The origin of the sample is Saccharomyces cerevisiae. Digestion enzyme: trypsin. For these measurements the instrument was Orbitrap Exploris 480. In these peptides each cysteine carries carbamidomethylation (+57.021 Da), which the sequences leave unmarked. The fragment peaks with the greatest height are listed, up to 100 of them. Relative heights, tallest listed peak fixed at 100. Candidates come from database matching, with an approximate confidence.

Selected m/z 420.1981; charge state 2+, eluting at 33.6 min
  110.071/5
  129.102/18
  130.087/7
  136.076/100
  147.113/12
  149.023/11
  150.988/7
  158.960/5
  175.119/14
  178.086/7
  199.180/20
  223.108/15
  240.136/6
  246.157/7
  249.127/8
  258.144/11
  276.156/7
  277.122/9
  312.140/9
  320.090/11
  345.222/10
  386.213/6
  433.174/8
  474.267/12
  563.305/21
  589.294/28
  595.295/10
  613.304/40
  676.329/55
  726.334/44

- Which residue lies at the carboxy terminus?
  Arginine, R.

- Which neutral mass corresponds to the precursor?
  838.382 Da, calculated as (m/z − 1.00728) × 2.

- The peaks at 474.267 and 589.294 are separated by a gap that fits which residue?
  With a residue mass of 115.027, aspartate (D) matches the gap of 115.027.

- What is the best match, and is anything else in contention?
  YSDEVAR (confidence 0.99)

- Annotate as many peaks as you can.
  136.076 is immonium Y; 175.119 is y1; 223.108 is a2; 246.157 is y2; 345.222 is y3; 474.267 is y4; 589.294 is y5; 676.329 is y6

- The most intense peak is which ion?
  m/z 136.076, ion immonium Y, the immonium ion of tyrosine.

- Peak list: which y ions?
  y1, y2, y3, y4, y5 and y6.

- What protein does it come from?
  Probable 2-methylcitrate dehydratase (PDH1, Q12428), residues 397 to 403.

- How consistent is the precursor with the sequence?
  The theoretical value, m/z 420.1983, yields a relative error of -0.5 ppm.